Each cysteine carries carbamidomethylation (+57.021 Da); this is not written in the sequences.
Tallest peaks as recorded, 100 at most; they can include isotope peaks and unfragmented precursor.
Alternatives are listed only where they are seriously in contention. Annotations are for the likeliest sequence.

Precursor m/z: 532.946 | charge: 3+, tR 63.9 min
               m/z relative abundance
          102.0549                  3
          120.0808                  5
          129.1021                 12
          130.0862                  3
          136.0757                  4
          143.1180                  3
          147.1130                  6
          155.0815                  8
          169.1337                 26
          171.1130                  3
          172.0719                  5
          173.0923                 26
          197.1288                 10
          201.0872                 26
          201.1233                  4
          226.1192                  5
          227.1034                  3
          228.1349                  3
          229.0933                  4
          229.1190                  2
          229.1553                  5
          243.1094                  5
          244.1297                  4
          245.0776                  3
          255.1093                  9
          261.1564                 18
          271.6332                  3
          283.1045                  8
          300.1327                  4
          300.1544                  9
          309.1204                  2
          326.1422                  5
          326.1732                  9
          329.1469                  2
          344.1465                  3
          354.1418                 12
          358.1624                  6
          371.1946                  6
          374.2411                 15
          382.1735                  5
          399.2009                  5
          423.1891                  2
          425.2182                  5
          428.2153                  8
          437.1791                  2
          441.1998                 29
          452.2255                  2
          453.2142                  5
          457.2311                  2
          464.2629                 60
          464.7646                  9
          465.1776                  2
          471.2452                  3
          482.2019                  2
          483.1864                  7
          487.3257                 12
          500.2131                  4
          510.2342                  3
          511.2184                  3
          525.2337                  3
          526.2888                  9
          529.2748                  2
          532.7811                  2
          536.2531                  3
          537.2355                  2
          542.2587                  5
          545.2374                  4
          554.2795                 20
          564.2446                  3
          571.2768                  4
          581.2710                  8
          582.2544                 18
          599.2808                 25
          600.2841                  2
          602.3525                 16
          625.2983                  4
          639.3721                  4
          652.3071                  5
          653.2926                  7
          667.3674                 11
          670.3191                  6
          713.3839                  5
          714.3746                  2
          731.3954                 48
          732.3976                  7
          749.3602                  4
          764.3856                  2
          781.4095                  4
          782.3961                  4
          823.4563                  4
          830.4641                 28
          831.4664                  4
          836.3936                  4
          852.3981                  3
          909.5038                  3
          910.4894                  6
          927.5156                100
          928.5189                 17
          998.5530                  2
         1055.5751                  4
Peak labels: 102.0549 (imm. E), 129.1021 (y1-H2O), 130.0862 (y1-NH3), 143.1180 (int VA-CO), 147.1130 (y1), 169.1337 (int PV-CO), 171.1130 (int VA), 172.0719 (int GN), 173.0923 (a2), 197.1288 (int PV), 201.0872 (b2), 201.1233 (int EV-CO), 226.1192 (int GAP), 228.1349 (int LN), 229.0933 (int GNG), 229.1190 (int EV), 243.1094 (int AGN), 244.1297 (y2-NH3), 245.0776 (int ED), 261.1564 (y2), 300.1327 (int AGNG), 300.1544 (b3), 326.1732 (int PVE), 344.1465 (int VED), 358.1624 (int EDI), 371.1946 (b4), 374.2411 (y3), 428.2153 (b5), 441.1998 (int PVED), 457.2311 (int VEDI), 464.2629 (y8^2), 464.7646 (y8^2 isotope), 471.2452 (int EDIL), 487.3257 (y4), 525.2337 (b6-NH3), 542.2587 (b6), 554.2795 (int PVEDI), 581.2710 (b7-H2O), 582.2544 (b7-NH3), 599.2808 (b7), 600.2841 (b7 isotope), 602.3525 (y5), 652.3071 (b8-H2O), 653.2926 (b8-NH3), 667.3674 (int PVEDIL), 670.3191 (b8), 713.3839 (y6-H2O), 714.3746 (y6-NH3), 731.3954 (y6), 732.3976 (y6 isotope), 749.3602 (b9-H2O), 830.4641 (y7), 831.4664 (y7 isotope), 909.5038 (y8-H2O), 910.4894 (y8-NH3), 927.5156 (y8), 928.5189 (y8 isotope), 998.5530 (y9), 1055.5751 (y10)
Leading candidate: AEVAGNGAPVEDILNK
How sure: 99%
Modifications: none
Share of listed intensity explained: 80%
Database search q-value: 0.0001
Protein: NAD(P)-binding domain-containing protein (KIW84_075688, A0A9D4ZZT6)
Position in protein: 392-407
Species: Pisum sativum

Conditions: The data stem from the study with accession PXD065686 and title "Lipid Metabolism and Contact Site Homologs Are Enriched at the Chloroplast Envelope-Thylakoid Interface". In terms of species, the sample is from Lathyrus oleraceus. Recorded for this sample: material: chloroplast membrane fraction; extract: sucrose gradient membrane fraction, in-gel tryptic digest. The protein sample was treated with trypsin for digestion. The instrument used was Orbitrap Eclipse.